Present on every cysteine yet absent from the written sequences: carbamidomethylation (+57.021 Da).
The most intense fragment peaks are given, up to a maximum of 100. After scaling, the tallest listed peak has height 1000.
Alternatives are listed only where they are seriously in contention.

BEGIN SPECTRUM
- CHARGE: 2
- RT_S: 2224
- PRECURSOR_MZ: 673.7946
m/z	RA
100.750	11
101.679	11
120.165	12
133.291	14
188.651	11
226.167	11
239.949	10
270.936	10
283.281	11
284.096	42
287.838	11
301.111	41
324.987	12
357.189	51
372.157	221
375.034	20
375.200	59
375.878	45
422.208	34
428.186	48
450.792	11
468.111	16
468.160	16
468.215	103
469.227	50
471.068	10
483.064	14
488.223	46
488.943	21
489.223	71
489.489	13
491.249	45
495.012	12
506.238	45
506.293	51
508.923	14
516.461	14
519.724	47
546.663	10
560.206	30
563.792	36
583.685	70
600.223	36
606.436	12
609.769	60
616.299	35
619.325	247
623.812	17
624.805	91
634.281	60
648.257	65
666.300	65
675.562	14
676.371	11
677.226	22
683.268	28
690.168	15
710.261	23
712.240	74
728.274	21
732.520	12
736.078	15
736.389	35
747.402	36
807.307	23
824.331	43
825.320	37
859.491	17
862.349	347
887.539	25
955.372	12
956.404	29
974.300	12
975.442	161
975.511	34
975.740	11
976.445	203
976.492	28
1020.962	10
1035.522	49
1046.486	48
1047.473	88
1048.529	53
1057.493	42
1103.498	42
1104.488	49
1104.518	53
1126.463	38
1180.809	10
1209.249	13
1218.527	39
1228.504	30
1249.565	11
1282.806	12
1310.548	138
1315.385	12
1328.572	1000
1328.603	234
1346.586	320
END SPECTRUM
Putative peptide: QDGALY(+79.97)LMAER 0.99
Molecular formula: C54H88N15O21PS | Theoretical neutral mass: 1345.5738 Da | Cleavages seen: 8 of 10 | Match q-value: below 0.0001 | Protein match: General transcription factor IIH subunit 1 (GTF2H1, P32780) | Location: 20-30 | Taxon: Homo sapiens | Observed mass: 1345.575 Da
Identified fragments:
- b(3), 301.111
- y(3)-H2O, 357.189
- b(4), 372.157
- y(3), 375.200
- b(5)-NH3, 468.215
- y(7)++, 488.223
- y(4), 506.238
- y(10)++, 609.769
- y(5), 619.325
- prec-H3PO4++, 624.805
- b(6)-H2O, 710.261
- b(6), 728.274
- b(7)-NH3, 824.331
- y(6), 862.349
- b(8)-NH3, 955.372
- y(7), 975.442
- y(8), 1046.486
- y(9), 1103.498
- y(10), 1218.527
- prec, 1346.586

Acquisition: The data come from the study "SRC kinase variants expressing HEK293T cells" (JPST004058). Origin (species): Homo sapiens. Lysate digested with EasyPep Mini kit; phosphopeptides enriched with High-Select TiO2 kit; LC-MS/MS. Sample details: strain: HEK293T; material: cell lysate; extract: TiO2 phosphopeptide enrichment. The proteins underwent trypsin digestion.